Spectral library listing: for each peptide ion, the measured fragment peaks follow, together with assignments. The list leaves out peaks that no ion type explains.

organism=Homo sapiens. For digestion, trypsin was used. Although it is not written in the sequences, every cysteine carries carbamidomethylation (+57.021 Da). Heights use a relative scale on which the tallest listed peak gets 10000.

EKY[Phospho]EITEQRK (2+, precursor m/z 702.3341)
peak 693.327 10000 parent-H2O++
peak 637.812 834 y9++
peak 661.357 786 y5
peak 629.283 641 b9++
peak 1146.516 409 y8
peak 612.208 407 b4-H2O
peak 483.160 394 b3-H2O
peak 573.762 378 y8++
peak 501.176 349 b3
peak 560.316 324 y4
peak 903.490 312 y7
peak 564.757 310 y8-H2O++
peak 643.351 302 y5-H2O
peak 613.192 245 b4-NH3
peak 653.340 207 parent-H3PO4++
peak 542.303 190 y4-H2O
peak 431.266 178 y3
peak 956.377 167 b7-NH3
peak 973.385 161 b7
peak 414.249 159 y3-NH3
peak 774.445 152 y6
Confidence: 0.99

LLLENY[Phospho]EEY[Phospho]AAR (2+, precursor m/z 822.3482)
peak 652.714 10000 y9++
peak 818.306 8127 y6
peak 709.255 4799 y10++
peak 1175.385 3172 y8
peak 469.300 2459 b4
peak 689.262 2459 y5
peak 1287.414 2173 y9-NH3
peak 813.333 2138 parent-H2O++
peak 1061.318 1925 y7
peak 227.172 1913 b2
peak 765.800 1770 y11++
peak 1304.433 1758 y9
peak 566.316 1746 b5-NH3
peak 340.259 1687 b3
peak 955.406 1591 b7
peak 451.296 1140 b4-H2O
Confidence: 0.90